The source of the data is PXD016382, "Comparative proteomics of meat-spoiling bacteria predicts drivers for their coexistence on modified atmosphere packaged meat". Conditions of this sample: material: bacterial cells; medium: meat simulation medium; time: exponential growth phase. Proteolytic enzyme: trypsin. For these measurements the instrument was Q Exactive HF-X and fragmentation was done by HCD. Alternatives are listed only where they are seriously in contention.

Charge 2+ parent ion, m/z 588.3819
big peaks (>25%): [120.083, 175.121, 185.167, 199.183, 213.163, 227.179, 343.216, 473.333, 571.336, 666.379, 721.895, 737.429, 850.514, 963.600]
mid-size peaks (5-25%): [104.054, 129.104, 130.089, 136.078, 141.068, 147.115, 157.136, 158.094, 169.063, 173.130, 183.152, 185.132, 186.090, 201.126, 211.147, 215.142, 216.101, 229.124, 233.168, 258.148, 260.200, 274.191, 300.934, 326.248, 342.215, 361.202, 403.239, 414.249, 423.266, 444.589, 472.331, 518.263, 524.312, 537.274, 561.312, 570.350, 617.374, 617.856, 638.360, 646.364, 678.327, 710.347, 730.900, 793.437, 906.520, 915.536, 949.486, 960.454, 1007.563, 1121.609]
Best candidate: VLLLVNTYLK [secure]
PTMs: none
Elemental formula: C57H98N12O14
Theoretical neutral mass: 1174.7325 Da
Precursor mass error: +14.2 ppm
Explained intensity: 35%
Bond coverage: 8 of 9
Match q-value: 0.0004
Source protein: Polysaccharide biosynthesis protein (CKN69_01970, A0A2R7ZZ07)
Residues: 342-351
Taxon: Carnobacterium divergens
Order not shown by the fragments: V1-L2
Peaks accounted for: 129.10 is y1-H2O, 130.09 is y1-NH3, 136.08 is imm(Y), 147.12 is y1, 185.17 is a2, 213.16 is b2, 260.20 is y2, 326.25 is b3, 423.27 is y3, 524.31 is y4, 638.36 is y5, 737.43 is y6, 850.51 is y7, 963.60 is y8